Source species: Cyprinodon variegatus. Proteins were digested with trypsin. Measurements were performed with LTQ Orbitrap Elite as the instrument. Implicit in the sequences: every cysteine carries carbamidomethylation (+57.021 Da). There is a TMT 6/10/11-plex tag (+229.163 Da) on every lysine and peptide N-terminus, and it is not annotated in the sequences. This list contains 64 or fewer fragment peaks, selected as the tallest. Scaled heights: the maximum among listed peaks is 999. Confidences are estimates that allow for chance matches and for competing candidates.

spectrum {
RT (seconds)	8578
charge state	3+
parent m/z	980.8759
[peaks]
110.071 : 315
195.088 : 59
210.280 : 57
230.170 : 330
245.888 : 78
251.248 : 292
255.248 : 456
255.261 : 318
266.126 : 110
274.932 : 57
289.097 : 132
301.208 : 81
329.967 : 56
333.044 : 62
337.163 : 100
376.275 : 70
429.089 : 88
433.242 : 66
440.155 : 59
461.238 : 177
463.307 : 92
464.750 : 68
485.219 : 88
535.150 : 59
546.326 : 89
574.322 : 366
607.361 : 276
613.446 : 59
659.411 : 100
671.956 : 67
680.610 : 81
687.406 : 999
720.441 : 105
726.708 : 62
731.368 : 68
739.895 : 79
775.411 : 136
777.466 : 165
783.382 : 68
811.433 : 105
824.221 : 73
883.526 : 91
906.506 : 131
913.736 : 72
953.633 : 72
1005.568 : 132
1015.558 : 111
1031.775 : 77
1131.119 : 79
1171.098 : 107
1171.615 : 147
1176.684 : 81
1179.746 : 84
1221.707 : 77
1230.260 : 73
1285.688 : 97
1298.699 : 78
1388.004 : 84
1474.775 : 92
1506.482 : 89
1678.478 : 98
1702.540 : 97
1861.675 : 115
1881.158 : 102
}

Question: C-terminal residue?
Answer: Lysine (K).

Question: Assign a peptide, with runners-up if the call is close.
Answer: ACLLPVCQLHGAAITTVEGIGSSK 0.99

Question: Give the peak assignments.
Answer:
- Imm-H, 110.071
- internal-HG, 195.088
- cleaved tag, 230.170
- internal-HGA, 266.126
- internal-CQ, 289.097
- b1, 301.208
- internal-HGAA, 337.163
- y1, 376.275
- a2, 433.242
- b2, 461.238
- y2, 463.307
- internal-PVCQ, 485.219
- a3, 546.326
- b3, 574.322
- y4, 607.361
- a4, 659.411
- b4, 687.406
- y5, 720.441
- b11++, 739.895
- b12++, 775.411
- y6, 777.466
- b6, 883.526
- y7, 906.506
- y8, 1005.568
- b8, 1171.615

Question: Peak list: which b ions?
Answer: b1, b2, b3, b4, b6, b8, b11 and b12.

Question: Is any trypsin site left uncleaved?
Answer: No missed sites.

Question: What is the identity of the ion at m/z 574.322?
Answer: The peak at m/z 574.322 is assigned to b3, which represents the first 3 residues (ACL), charge 1+.